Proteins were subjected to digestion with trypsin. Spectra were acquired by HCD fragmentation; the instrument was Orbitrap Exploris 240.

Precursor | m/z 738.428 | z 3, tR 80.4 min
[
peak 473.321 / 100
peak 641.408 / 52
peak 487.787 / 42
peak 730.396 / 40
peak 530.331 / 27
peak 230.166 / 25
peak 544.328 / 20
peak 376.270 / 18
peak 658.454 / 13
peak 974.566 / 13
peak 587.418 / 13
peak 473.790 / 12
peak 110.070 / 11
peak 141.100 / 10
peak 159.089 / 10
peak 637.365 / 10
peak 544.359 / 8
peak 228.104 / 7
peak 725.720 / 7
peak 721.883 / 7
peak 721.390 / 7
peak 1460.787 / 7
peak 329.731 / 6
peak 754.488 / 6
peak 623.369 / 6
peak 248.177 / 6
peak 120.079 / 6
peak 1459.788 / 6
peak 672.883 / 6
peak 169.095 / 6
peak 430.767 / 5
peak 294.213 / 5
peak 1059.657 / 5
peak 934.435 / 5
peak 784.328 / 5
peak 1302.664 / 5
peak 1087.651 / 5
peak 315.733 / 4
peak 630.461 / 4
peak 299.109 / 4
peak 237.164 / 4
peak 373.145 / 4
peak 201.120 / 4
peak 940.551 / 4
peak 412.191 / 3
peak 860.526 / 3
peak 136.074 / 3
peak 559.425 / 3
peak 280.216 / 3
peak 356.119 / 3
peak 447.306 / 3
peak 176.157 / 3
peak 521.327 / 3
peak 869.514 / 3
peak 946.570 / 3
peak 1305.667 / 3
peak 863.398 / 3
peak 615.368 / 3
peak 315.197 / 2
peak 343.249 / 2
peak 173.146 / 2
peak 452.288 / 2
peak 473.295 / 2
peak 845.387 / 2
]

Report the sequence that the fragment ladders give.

Given a precursor m/z of 738.428 and a charge of 3+, the neutral mass equals 2212.262 Da.

y series, C-terminal residue first, counted from water plus a proton (19.018):
y1 376.270: +357.252 = K(+229.16)
y2 473.321: +97.051 = P
y3 544.359: +71.038 = A
y4 641.408: +97.049 = P
y5 754.488: +113.080 = L/I
y6 869.514: +115.026 = D
y7 940.551: +71.037 = A
MH+ exceeds the last y ion by 1272.72, corresponding to residues not identified by this step

The b ladder begins at 1.007 (a proton) and is read from the N-terminus:
b1 587.418: +586.411 = K(+229.16) with the terminal +229.16
b2 658.454: +71.036 = A
b? 860.526: +202.072 = possibly A + M, or D + S
b? 974.566: +114.040 = N
b? 1087.651: +113.085 = L/I
b? 1459.788: +372.137 = residues not identified by this step

From b 1087.651, y 940.551 and the neutral mass: 186.07 = W

That gives [+229.1629]-K[+229.1629]A(202.072 Da)NLWADLPAPK[+229.1629]; these steps do not settle the rest. L = Leu or Ile.

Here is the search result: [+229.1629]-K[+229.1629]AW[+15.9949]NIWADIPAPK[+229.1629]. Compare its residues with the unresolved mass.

202.072 Da is W[+15.9949], whose residues add up to 202.074.
Total: 2212.298 Da calculated, 2212.262 Da from the precursor.

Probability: 90%
What each peak is: int. PA-CO at 141.100; imm. W at 159.089; int. PA at 169.095; whole tag at 230.166; y2++ at 237.164; b1++ at 294.213; b2++ at 329.731; int. WAD at 373.145; y1 at 376.270; b3++ at 430.767; y2 at 473.321; b4++ at 487.787; b5++ at 544.328; y3 at 544.359; a1 at 559.425; b1 at 587.418; a2 at 630.461; b6++ at 637.365; y4 at 641.408; b2 at 658.454; b7++ at 672.883; b8-H2O++ at 721.390; b8-NH3++ at 721.883; b8++ at 730.396; y5 at 754.488; b3 at 860.526; y6 at 869.514; y7 at 940.551; a4 at 946.570; b4 at 974.566; a5 at 1059.657; b5 at 1087.651; b8 at 1459.788; b8 13C at 1460.787